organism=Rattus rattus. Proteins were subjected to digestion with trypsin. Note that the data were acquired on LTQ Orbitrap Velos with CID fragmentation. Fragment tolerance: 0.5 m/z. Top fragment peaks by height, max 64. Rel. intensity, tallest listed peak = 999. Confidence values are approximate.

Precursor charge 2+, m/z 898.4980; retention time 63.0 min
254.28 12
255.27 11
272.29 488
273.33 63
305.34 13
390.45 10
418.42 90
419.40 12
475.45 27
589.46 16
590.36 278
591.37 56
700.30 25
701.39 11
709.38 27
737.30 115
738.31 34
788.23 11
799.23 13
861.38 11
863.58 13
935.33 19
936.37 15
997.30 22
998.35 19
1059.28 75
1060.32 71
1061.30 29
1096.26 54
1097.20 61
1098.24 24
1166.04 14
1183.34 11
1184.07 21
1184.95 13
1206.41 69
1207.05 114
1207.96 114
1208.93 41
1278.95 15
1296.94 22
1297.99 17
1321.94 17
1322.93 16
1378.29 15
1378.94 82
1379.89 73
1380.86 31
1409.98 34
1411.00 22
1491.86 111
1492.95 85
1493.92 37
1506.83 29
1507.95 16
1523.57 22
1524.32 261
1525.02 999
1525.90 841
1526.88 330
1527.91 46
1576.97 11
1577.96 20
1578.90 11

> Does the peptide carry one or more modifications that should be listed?
Yes, as follows: an iTRAQ 8-plex tag on the N-terminus.

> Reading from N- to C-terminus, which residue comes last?
Arginine, symbol R.

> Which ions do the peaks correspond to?
y2 (272.29); y6 (700.30); y10 (1207.05); y12 (1378.94); b1 (418.42); b2 (475.45); b3 (590.36); b4 (737.30); b9 (1296.94); b10 (1409.98); b11 (1525.02); b11-H2O (1506.83); a4 (709.38); b1 isotope (419.40); b3 isotope (591.37); y6 isotope (701.39); b4 isotope (738.31); b9 isotope (1297.99); y12 isotope (1379.89); b10 isotope (1411.00); b11-H2O isotope (1507.95); b11 isotope (1525.90)

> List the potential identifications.
1. [iTRAQ8plex]-LGDFPYVSILDPR | 0.99